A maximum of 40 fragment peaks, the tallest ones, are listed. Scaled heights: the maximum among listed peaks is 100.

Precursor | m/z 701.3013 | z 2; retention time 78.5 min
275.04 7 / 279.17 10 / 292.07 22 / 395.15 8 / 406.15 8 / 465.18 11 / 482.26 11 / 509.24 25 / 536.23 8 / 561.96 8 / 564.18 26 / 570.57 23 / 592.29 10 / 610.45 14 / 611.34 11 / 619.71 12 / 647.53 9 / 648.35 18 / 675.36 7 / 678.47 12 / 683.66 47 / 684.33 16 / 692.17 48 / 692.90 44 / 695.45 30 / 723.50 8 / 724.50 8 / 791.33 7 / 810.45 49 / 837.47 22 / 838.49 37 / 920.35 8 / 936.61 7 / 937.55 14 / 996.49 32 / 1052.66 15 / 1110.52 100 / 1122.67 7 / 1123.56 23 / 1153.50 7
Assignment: YQNWDWNYGR
Posterior probability: 0.99
PTMs: none
Chemical formula: C65H80N18O18
Share of listed intensity explained: 45%
Bond coverage: 7 of 9
Protein's organism: Bacillus subtilis
Neutral mass: 1400.588 Da
Order not fixed by the main ion series: Y8-R10
What each peak is: {"275.04": "b2-NH3", "292.07": "b2", "395.15": "y3", "406.15": "b3", "509.24": "y4", "592.29": "b4", "619.71": "y9++", "692.17": "p-H2O++", "695.45": "y5", "810.45": "y6", "996.49": "y7", "1110.52": "y8", "1153.50": "b8-NH3"}

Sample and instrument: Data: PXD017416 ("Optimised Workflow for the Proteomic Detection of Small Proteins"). The sample was obtained from Bacillus subtilis subsp. subtilis str. 168. Recorded for this sample: strain: 168 trp+; material: cells; extract: trypsin digest; method: LTQ Orbitrap Elite, CID. Proteins were subjected to digestion with trypsin. Peptide fragmentation: CID. Fragment tolerance: 0.5 m/z.